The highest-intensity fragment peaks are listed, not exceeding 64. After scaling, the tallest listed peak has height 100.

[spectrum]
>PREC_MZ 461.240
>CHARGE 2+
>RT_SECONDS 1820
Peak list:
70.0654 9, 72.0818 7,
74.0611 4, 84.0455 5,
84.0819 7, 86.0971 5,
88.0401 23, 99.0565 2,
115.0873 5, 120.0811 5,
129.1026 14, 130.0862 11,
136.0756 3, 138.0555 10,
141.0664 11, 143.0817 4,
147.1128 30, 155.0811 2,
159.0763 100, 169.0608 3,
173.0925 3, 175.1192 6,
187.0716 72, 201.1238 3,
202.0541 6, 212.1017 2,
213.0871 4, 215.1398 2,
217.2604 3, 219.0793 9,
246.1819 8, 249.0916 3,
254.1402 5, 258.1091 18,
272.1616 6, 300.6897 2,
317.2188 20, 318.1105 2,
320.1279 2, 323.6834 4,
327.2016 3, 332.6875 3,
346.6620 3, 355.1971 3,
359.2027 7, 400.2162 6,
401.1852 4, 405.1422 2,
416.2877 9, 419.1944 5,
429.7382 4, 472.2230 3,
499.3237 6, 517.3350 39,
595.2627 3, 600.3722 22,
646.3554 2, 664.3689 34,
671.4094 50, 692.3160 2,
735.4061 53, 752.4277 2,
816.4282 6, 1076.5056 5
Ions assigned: [(72.0818, "immonium V"), (74.0611, "immonium T"), (84.0819, "immonium K-NH3"), (88.0401, "a1"), (115.0873, "internal AA-CO"), (129.1026, "y1-H2O"), (130.0862, "y1-NH3"), (143.0817, "internal AA"), (147.1128, "y1"), (159.0763, "a2"), (169.0608, "b2-H2O"), (187.0716, "b2"), (201.1238, "internal TV"), (219.0793, "internal AM(ox)"), (246.1819, "y2"), (249.0916, "internal M(ox)T"), (258.1091, "b3"), (272.1616, "internal TVA"), (300.6897, "y6-CH4SO 2+"), (317.2188, "y3"), (320.1279, "internal AM(ox)T"), (323.6834, "y6-H2O 2+"), (332.6875, "y6 2+"), (359.2027, "y7-H2O 2+"), (405.1422, "b4"), (416.2877, "y4"), (419.1944, "internal AM(ox)TV"), (499.3237, "y5-H2O"), (517.3350, "y5"), (600.3722, "y6-CH4SO"), (646.3554, "y6-H2O"), (664.3689, "y6"), (671.4094, "y7-CH4SO"), (735.4061, "y7")]
Candidate peptides:
#1 DAAM(ox)TVAVK (99%)
Chemical formula: C38H68N10O14S
Calculated mass: 920.4637 Da
Intensity explained: 82%
Protein's organism: Homo sapiens
Precursor neutral mass: 920.465 Da

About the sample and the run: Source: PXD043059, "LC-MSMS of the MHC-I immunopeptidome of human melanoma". Species: Homo sapiens. Protease treatment was omitted before the peptides were measured. Data acquired on orbitrap.